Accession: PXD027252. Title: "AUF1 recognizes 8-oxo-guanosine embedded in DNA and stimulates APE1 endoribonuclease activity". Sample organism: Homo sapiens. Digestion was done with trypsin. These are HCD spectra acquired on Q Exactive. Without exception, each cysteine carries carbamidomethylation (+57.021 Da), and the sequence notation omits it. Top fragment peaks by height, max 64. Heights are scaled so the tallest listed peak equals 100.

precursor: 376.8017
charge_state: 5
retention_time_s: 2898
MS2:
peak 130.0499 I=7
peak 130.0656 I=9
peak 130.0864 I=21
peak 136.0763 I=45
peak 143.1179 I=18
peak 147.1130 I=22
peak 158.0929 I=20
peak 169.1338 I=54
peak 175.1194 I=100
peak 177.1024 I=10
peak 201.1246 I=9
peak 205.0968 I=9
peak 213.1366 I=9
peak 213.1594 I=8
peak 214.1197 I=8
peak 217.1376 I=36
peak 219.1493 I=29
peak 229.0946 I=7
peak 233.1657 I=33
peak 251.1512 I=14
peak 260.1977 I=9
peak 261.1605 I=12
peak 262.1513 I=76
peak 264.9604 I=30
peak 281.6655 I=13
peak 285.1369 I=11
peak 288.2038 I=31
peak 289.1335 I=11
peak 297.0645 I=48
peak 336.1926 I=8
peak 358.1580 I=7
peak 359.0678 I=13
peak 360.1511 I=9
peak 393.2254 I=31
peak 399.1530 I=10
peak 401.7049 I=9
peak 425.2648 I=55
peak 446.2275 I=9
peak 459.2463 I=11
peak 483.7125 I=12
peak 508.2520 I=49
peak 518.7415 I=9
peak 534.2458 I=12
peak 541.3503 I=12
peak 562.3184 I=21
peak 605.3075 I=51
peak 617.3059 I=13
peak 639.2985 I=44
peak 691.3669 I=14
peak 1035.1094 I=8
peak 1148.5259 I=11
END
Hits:
1. IFVGGIKEDTEEHHLR	0.45
2. LFVGGIKEDTEEHHLR	0.45
Fragment matches for the first candidate: y1-NH3 (158.09); y1 (175.12); y3++ (213.14); internal VGG (214.12); a2 (233.17); b2 (261.16); y4++ (281.67); y2 (288.20); y6-H2O++ (401.70); y3 (425.26); y8++ (518.74); y4 (562.32); y5 (691.37)